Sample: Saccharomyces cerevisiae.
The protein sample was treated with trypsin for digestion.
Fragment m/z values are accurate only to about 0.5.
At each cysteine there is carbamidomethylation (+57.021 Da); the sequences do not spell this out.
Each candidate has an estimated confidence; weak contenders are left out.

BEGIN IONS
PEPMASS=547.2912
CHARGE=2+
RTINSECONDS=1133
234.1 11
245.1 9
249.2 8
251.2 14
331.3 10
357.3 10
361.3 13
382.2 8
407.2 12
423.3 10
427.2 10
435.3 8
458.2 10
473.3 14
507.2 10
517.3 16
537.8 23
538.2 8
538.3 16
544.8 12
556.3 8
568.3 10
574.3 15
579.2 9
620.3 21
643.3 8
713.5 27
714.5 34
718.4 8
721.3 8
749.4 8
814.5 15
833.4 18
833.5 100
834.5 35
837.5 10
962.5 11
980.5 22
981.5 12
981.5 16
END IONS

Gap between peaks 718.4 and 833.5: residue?
The observed gap, 115.1, agrees with the residue mass of aspartate (D), 115.0.

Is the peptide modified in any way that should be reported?
None.

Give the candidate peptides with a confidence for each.
1. IFDDEITKL [0.99]

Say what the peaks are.
- y3, 361.3
- y6, 718.4
- y7, 833.5
- y8, 980.5
- b5, 620.3
- b8, 962.5
- prec-H2O 2+, 538.3
- y8 13C, 981.5

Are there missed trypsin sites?
Yes, 1: after K8.